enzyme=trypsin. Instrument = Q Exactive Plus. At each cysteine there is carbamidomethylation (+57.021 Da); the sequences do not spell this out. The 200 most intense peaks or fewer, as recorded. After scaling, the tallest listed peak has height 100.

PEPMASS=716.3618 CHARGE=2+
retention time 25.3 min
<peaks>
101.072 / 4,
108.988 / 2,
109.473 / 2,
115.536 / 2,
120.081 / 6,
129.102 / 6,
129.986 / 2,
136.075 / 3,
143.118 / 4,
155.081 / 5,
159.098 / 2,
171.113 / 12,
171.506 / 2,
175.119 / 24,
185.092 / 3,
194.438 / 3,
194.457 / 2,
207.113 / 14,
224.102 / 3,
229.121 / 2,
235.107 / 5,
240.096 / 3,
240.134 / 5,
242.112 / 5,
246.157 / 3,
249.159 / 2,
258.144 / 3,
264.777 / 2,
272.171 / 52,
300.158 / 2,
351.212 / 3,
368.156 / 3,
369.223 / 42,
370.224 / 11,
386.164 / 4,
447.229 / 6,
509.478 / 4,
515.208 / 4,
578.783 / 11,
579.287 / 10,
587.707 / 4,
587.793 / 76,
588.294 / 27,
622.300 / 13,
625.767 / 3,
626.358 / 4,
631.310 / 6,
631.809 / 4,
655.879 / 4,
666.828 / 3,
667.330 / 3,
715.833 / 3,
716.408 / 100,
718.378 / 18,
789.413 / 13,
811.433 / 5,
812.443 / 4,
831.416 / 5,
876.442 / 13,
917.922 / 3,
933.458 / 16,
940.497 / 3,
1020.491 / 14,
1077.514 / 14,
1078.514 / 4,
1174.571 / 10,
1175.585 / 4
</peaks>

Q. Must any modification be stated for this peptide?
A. None to report.

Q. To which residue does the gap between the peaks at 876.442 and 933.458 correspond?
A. Between the peaks lies a gap of 57.016, matching glycine (G), for which the residue mass is 57.021.

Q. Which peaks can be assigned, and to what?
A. 587.793 (y13++); 588.294 (y13++ iso1); 175.119 (y1); 718.378 (y7); 933.458 (y10); 1020.491 (y11); 1077.514 (y12); 789.413 (y8); 622.300 (y14-H2O++); 876.442 (y9); 171.113 (b2); 578.783 (y13-H2O++); 579.287 (y13-H2O++ iso1); 1174.571 (y13); 447.229 (y4); 631.310 (y14++); 155.081 (internal PG); 242.112 (internal GSP); 240.134 (b3-H2O); 1078.514 (y12 iso1); 143.118 (a2); 631.809 (y14++ iso1); 386.164 (internal PGSGS); 185.092 (internal SP); 258.144 (b3); 224.102 (internal GSP-H2O)

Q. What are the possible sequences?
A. IGSPGSGSASALNASR
Conf.: 0.99
Next best: nothing close

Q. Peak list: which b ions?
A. b2 and b3.

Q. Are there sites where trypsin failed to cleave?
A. Zero missed sites.

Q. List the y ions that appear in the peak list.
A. y1, y4, y7, y8, y9, y10, y11, y12, y13 and y14.